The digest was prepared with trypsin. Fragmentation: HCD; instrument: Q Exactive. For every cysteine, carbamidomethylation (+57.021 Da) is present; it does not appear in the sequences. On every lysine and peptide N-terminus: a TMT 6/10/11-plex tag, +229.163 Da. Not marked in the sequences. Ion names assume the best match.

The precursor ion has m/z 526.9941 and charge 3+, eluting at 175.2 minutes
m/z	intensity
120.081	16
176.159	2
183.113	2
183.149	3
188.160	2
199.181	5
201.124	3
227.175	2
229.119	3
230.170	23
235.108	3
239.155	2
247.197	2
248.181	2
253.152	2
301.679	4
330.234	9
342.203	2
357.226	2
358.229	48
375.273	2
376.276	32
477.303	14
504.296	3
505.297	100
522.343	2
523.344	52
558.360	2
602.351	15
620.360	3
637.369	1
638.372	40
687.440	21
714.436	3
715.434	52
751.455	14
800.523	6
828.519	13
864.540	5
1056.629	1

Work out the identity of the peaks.
505.297 b2
523.344 y2
715.434 b4
358.229 b1
638.372 y3
376.276 y1
230.170 whole tag
687.440 a4
120.081 Imm-F
602.351 b3
477.303 a2
751.455 y4
828.519 b5
330.234 a1
800.523 a5
199.181 internal-IL-CO
864.540 y5
229.119 internal-LD
201.124 internal-LD-CO
620.360 y3-H2O
342.203 internal-LLD
227.175 internal-IL
1056.629 b7

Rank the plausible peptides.
QFPILLDFK - 99%

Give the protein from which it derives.
Heparin cofactor 2 (SERPIND1, P05546), residues 229 to 237.